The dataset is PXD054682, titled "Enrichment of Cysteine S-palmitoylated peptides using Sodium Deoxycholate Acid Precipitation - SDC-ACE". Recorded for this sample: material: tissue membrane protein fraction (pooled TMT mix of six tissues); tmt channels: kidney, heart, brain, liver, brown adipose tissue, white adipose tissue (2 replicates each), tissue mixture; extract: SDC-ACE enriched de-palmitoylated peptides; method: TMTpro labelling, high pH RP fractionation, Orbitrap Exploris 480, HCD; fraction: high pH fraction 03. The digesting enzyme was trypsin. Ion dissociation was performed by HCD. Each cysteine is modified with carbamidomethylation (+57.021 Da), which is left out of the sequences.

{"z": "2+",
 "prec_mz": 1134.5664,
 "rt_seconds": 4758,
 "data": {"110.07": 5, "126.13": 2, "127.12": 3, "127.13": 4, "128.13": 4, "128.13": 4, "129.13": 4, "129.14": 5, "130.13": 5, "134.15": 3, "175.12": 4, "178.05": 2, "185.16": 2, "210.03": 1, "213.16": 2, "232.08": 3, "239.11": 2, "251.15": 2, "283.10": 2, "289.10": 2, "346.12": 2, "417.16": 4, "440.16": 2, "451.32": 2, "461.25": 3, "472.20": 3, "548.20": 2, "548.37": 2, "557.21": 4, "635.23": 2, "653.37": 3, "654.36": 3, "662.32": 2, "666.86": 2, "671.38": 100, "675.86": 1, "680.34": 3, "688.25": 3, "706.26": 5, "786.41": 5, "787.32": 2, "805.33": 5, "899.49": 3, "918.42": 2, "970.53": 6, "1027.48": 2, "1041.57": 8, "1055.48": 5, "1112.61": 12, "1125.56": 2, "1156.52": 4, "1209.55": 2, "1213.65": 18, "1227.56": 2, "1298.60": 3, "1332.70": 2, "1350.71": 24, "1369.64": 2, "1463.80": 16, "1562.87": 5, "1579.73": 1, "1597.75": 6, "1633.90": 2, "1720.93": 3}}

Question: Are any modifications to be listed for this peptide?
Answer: Negative.

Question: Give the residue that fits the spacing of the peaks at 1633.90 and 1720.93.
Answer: The distance between the peaks is 87.03, which fits the residue mass of serine (S), 87.03.

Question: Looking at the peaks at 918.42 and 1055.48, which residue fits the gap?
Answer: The gap equals 137.06 and corresponds to histidine (H), which has a residue mass of 137.06.

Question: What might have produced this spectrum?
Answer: {"ACQGMSAVIHTAAAIDPLGAASR": "99%"}

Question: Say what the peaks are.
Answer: 110.07 (immonium H), 175.12 (y1), 185.16 (int. VI-CO), 213.16 (int. VI), 232.08 (b2), 239.11 (int. HT), 251.15 (int. IH), 289.10 (int. CQ), 346.12 (int. CQG), 417.16 (b4), 461.25 (y5), 548.20 (b5), 635.23 (b6), 653.37 (y7-H2O), 654.36 (y7-NH3), 666.86 (y14-H2O++), 671.38 (y7), 675.86 (y14++), 688.25 (b7-H2O), 706.26 (b7), 786.41 (y8), 787.32 (b8-H2O), 805.33 (b8), 899.49 (y9), 918.42 (b9), 970.53 (y10), 1027.48 (a10), 1041.57 (y11), 1055.48 (b10), 1112.61 (y12), 1125.56 (p-H2O++), 1156.52 (b11), 1209.55 (b12-H2O), 1213.65 (y13), 1227.56 (b12), 1298.60 (b13), 1332.70 (y14-H2O), 1350.71 (y14), 1369.64 (b14), 1463.80 (y15), 1562.87 (y16), 1579.73 (b16-H2O), 1597.75 (b16), 1633.90 (y17), 1720.93 (y18)

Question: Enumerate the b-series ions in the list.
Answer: b2, b4, b5, b6, b7, b8, b9, b10, b11, b12, b13, b14 and b16.

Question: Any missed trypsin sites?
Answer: No missed cleavages.

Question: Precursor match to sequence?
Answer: Referenced to the computed m/z of 1134.5648, the error is +1.4 ppm.

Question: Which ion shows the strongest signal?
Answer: Ion: y7. m/z: 671.38. Corresponds to the last 7 residues (PLGAASR), charge 1+.